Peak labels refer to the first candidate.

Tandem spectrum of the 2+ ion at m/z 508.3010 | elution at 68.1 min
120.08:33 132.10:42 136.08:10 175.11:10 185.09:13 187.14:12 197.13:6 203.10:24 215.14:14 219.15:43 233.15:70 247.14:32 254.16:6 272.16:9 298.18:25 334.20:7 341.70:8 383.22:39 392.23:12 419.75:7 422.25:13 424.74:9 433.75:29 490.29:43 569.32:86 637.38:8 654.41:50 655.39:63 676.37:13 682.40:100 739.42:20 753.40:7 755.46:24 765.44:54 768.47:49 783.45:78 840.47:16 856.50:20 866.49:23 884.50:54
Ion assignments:
120.08 Imm-F
132.10 y1
175.11 internal TT-CO
185.09 internal TT-H2O
203.10 internal TT
215.14 y2-H2O
233.15 y2
254.16 b2
334.20 y3
341.70 b6++
383.22 b7-H2O++
392.23 b7++
422.25 b4
433.75 b8-H2O++
569.32 b5
654.41 a6
682.40 b6
755.46 a7
765.44 b7-H2O
783.45 b7
856.50 a8
866.49 b8-H2O
884.50 b8
Proposed sequence: RPPAFITTI
Chance of being right: 99%
Other possibilities: none
Modified residues: none
Formula: C48H78N12O12
Share of listed intensity explained: 68%
Bond coverage: 6 of 8
From protein: WD repeat-containing protein 7 (WDR7, Q9Y4E6)
Residues: 1266-1274
Organism: Homo sapiens
Measured neutral mass: 1014.587 Da
Order taken from the database: R1-P2, P3-A4

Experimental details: Origin (species): Homo sapiens. Recorded for this sample: extract: HLA-I bound peptides (immunoprecipitation). Data were acquired on peptides that had not been treated with a protease. Peptides were fragmented with HCD and the spectra were recorded on Orbitrap Fusion Lumos.